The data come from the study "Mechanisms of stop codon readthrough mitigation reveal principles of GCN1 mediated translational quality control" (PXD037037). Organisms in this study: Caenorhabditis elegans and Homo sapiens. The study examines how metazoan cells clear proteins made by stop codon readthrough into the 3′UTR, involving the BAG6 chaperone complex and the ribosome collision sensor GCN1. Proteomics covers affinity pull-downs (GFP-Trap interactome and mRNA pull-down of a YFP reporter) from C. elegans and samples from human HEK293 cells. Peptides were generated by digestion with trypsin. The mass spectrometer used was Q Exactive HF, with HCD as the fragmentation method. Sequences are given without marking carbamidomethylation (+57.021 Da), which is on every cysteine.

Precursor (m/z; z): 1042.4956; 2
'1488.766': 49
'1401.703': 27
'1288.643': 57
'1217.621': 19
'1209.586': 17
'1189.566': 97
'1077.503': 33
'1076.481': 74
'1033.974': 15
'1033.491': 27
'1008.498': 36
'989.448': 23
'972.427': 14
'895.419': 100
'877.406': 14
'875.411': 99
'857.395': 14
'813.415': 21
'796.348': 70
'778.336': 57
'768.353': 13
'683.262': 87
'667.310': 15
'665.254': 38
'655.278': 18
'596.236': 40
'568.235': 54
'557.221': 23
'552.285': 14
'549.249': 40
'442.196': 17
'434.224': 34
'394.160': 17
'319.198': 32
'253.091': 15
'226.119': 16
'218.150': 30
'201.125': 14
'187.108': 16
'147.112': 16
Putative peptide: IDDDHSLVISNPTQDDTAK
ID confidence: near certain
PTMs: none | Formula: C86H138N24O36 | Monoisotopic mass: 2082.9706 Da | Precursor error: +2.9 ppm | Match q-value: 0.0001 | Protein match: Neuroglian (sax-7, Q53U87) | Residues: 593-611 | Organism: Caenorhabditis elegans | Observed mass: 2082.977 Da | Order not fixed by the main ion series: I1-D4, P12-Q14
Labelled peaks: 147.112 -> y1; 201.125 -> a2; 218.150 -> y2; 253.091 -> DH internal; 319.198 -> y3; 434.224 -> y4; 442.196 -> PTQD internal; 549.249 -> y5; 557.221 -> PTQDD internal; 568.235 -> a5; 596.236 -> b5; 665.254 -> b6-18; 683.262 -> b6; 768.353 -> a7; 778.336 -> b7-18; 796.348 -> b7; 813.415 -> y15^2; 857.395 -> y8-18; 875.411 -> y8; 877.406 -> b8-18; 895.419 -> b8; 972.427 -> y9-17; 989.448 -> y9; 1008.498 -> b9; 1033.491 -> prec-18^2; 1033.974 -> prec-17^2; 1076.481 -> y10; 1077.503 -> b10-18; 1189.566 -> y11; 1209.586 -> b11; 1288.643 -> y12; 1401.703 -> y13; 1488.766 -> y14